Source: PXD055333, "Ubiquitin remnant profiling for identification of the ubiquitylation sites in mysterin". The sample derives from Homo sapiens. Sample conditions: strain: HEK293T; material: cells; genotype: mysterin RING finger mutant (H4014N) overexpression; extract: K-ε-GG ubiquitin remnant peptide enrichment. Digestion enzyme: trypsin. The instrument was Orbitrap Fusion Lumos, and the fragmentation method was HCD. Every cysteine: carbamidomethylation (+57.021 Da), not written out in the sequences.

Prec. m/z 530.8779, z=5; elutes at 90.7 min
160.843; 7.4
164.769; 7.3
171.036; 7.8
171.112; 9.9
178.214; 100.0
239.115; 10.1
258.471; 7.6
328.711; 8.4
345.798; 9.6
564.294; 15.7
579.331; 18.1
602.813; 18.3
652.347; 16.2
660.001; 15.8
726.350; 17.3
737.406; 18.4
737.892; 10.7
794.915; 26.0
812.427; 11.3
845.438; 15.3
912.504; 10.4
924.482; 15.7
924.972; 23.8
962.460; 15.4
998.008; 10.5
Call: GITGVDLFGTTDAVVK(+114.04)HVLEGHDR (prob. 0.90)
Mods: a diglycine remnant of ubiquitin on K16; Bond coverage: 9 of 23; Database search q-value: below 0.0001; Protein match: Coatomer subunit alpha (COPA, P53621); Taxon: Homo sapiens; Precursor neutral mass: 2649.353 Da; Residues the ladder does not order: G1-I2, T3-L7, G9-T10, A13-V14, K16-V18, L19-R24
Peaks accounted for: 794.915: y13^2, 737.406: y12^2, 602.813: y9^2, 726.350: y6, 652.347: y10^2, 924.482: y16^2, 845.438: y14^2, 998.008: y17^2, 171.112: b2